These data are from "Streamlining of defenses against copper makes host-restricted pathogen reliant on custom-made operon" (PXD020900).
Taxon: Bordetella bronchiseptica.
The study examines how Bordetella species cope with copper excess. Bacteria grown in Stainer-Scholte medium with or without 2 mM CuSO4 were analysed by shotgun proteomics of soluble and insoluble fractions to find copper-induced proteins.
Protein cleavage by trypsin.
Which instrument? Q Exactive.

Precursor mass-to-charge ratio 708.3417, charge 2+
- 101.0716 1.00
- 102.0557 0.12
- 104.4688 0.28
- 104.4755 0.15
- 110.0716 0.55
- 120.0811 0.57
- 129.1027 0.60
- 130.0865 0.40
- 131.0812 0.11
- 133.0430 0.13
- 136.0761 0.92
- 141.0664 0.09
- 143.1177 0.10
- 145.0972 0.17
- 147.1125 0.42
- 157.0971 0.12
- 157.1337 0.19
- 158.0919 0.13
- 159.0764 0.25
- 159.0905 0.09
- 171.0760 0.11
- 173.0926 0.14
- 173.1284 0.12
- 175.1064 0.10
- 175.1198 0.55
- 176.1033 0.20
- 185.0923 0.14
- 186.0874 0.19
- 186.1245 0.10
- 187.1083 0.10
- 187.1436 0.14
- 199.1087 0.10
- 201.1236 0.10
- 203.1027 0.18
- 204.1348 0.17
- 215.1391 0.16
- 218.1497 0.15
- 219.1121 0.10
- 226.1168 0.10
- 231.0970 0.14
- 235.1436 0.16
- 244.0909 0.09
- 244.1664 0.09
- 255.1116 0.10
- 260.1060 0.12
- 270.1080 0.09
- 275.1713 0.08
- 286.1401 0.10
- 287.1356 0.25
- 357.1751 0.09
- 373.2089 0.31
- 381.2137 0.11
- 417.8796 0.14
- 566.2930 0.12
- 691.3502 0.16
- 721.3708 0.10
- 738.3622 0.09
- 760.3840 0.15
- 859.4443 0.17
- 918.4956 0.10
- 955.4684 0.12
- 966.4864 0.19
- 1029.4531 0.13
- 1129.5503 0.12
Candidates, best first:
  TGQYGETIANYAK, high
Modified residues: none | Precursor error: -2.8 ppm | Matched intensity: 40% | Backbone bonds with an ion: 7 of 12 | From protein: Universal stress family protein (L490_2690, A0ABR4RE04) | Precursor neutral mass: 1414.669 Da
Fragment assignments: Q immonium 101.07, E immonium 102.06, y1-18 129.10, y1-17 130.09, a2 131.08, Y immonium 136.08, b2-18 141.07, y1 147.11, b2 159.08, y2-17 201.12, y2 218.15, b3-17 270.11, b3 287.14, y3 381.21, y5 566.29, y9 966.49, y10 1129.55